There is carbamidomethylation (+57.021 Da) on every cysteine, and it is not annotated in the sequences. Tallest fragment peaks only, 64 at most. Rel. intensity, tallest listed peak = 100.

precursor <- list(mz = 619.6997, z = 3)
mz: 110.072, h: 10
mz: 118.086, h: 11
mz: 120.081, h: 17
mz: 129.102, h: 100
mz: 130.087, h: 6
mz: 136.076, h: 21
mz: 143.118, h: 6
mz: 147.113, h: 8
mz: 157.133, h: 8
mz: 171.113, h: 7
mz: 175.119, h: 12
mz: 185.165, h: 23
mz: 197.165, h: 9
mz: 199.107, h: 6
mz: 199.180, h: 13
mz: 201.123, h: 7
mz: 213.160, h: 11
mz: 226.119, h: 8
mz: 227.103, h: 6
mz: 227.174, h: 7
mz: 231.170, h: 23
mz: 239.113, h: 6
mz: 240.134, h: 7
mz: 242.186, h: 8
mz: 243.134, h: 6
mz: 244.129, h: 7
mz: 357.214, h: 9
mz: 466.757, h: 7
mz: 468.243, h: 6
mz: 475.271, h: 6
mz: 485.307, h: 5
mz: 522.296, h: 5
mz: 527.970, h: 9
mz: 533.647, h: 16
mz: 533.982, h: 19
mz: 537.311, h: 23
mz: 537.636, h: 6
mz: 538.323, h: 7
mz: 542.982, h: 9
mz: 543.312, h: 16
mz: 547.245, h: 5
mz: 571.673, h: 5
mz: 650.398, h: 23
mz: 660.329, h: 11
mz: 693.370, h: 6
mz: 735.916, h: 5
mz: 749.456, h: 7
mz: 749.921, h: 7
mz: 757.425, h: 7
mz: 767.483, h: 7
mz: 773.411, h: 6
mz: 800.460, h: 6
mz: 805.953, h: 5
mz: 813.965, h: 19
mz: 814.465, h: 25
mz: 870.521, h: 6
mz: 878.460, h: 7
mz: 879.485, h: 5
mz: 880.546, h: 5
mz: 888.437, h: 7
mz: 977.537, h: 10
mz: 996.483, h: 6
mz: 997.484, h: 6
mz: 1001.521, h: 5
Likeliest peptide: KIDKYTEVLKTHGLLV
Assignment confidence: very high
Could also be: -
Modified residues: none; Calculated monoisotopic mass: 1856.0771 Da; Matched intensity: 27%; Bonds covered: 9 of 15; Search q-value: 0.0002; Protein match: Large ribosomal subunit protein uL13 (RPL13A, P40429); Residues: 188-203; Precursor neutral mass: 1856.077 Da; Residues the ladder does not order: K1-I2, Y5-E7, K10-G13
Peaks accounted for:
y1	118.086
y2	231.170
y7	767.483
y8	880.546
b2	242.186
b3	357.214
b4	485.307
b7	878.460
b8	977.537
b13²⁺	757.425
b14²⁺	813.965
b15²⁺	870.521
y2-H2O	213.160
y7-H2O	749.456
imm H	110.072
imm Y	136.076
b14²⁺ isotope	814.465

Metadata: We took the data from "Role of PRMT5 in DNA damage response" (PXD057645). Material from Homo sapiens was analysed. Sample details: treatment: untreated. Enzymatic digestion was performed using trypsin. These are HCD spectra acquired on Orbitrap Exploris 240.